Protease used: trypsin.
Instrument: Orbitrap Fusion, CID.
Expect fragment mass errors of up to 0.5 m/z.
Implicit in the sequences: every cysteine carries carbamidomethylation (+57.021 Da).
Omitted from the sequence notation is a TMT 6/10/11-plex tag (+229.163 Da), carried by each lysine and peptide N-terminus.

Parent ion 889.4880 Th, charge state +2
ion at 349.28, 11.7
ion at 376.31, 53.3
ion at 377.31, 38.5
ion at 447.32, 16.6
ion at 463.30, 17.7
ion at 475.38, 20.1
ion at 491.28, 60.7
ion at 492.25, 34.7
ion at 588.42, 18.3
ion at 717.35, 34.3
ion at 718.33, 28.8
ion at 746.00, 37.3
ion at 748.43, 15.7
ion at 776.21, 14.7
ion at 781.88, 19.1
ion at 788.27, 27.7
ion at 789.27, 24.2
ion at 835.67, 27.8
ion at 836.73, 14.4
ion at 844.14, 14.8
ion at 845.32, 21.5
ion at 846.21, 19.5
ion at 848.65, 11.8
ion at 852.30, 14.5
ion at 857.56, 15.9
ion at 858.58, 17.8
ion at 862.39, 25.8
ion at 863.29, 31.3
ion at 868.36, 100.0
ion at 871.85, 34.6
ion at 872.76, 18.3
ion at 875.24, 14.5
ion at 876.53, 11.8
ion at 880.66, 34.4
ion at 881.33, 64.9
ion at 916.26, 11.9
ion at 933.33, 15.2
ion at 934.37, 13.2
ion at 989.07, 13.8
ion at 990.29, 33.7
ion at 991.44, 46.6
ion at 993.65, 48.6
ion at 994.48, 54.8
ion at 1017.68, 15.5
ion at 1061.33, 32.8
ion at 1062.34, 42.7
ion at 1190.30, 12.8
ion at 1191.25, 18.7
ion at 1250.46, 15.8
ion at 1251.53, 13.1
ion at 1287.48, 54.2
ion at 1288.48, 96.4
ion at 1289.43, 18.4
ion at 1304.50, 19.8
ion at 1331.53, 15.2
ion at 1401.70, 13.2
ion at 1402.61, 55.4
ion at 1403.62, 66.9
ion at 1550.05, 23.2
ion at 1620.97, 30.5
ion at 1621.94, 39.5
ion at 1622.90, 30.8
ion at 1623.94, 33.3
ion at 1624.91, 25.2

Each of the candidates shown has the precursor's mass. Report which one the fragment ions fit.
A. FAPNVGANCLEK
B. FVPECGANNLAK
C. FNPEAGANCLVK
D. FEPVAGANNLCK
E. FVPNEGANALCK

C fits best. Matched b and y fragment ions: 4 for A, 10 for B, 18 for C, 5 for D and 4 for E.

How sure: very strong
Ion assignments: y1 (376.31), y2 (475.38), y4 (748.43), y5 (862.39), y6 (933.33), y7 (990.29), y8 (1061.33), y10 (1287.48), y11 (1401.70), b2 (491.28), b4 (717.35), b5 (788.27), b6 (845.32), b7 (916.26), b11 (1402.61), a1 (349.28), a2 (463.30), y3 or b3 (588.42), b9 or y9 (1190.30), precursor-H2O++ (880.66), precursor-NH3++ (881.33)